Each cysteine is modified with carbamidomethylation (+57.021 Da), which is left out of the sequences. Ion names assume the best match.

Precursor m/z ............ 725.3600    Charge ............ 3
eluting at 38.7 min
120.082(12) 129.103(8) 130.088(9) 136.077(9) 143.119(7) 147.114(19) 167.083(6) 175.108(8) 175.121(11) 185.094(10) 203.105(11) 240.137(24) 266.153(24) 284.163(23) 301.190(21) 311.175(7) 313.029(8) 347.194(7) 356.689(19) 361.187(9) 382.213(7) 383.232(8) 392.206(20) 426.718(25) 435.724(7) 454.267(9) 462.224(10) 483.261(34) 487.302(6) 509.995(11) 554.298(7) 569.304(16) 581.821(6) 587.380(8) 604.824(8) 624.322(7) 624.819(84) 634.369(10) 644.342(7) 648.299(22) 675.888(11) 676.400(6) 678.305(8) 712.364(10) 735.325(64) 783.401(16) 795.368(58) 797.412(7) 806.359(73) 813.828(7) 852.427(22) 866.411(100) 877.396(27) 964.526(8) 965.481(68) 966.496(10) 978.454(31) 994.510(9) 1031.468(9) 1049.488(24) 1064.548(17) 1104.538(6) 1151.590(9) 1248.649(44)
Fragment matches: y1-H2O at 129.103, y1-NH3 at 130.088, y1 at 147.114, b3 at 240.137, b4 at 311.175, y3 at 347.194, b5 at 382.213, y4 at 462.224, b6 at 483.261, y6 at 678.305, b9 at 712.364, y7 at 735.325, b10 at 783.401, y8 at 806.359, y9 at 877.396, y10 at 978.454, b13-H2O at 994.510, y11-H2O at 1031.468, y11 at 1049.488
Matches:
1) AAPAATGTAAAASLATAAGSEDAEK, 99%
Chemical formula: C89H148N26O37
Taxon: Homo sapiens
Measured neutral mass: 2173.058 Da

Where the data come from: The sample was prepared from Homo sapiens. MS2 fragmentation method: HCD.